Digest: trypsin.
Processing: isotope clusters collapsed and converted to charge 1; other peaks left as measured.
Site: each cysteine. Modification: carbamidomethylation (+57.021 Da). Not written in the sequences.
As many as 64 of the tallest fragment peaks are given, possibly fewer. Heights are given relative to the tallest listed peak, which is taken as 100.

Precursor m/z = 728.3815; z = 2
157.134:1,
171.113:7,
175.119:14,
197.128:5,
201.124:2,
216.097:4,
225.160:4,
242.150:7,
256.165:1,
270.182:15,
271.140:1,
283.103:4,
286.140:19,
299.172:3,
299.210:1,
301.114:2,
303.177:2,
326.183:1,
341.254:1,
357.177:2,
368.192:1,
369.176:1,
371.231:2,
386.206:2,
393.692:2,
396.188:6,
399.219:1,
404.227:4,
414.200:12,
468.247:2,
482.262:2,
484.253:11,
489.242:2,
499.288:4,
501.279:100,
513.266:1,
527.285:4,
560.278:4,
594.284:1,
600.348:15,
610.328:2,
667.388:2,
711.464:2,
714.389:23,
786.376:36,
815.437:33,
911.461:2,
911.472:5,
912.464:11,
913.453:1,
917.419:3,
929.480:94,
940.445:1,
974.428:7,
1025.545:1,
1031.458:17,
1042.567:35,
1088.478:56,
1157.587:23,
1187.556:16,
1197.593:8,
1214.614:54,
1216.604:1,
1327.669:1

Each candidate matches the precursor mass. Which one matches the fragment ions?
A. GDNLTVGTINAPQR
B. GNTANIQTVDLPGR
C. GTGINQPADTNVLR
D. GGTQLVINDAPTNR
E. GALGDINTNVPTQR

The peptide is GALGDINTNVPTQR (E). Count the b and y ions that match: 2 for A, 1 for B, 2 for C, 2 for D and 15 for E.

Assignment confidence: very strong
Peak annotations: y1 at 175.119, y2 at 303.177, y3 at 404.227, y4 at 501.279, y5 at 600.348, y6 at 714.389, y7 at 815.437, y8 at 929.480, y9 at 1042.567, y10 at 1157.587, y11 at 1214.614, b3 at 242.150, b4 at 299.172, b5 at 414.200, b6 at 527.285, y4-NH3 at 484.253, y7-H2O^2 at 399.219, y8-H2O at 911.472, y8-NH3 at 912.464, y9-NH3 at 1025.545, y11-NH3 at 1197.593, b5-H2O at 396.188, a5 at 386.206, a6 at 499.288, internal-LG at 171.113, internal-VP at 197.128, internal-NT at 216.097, internal-LGD at 286.140, internal-ALGD at 357.177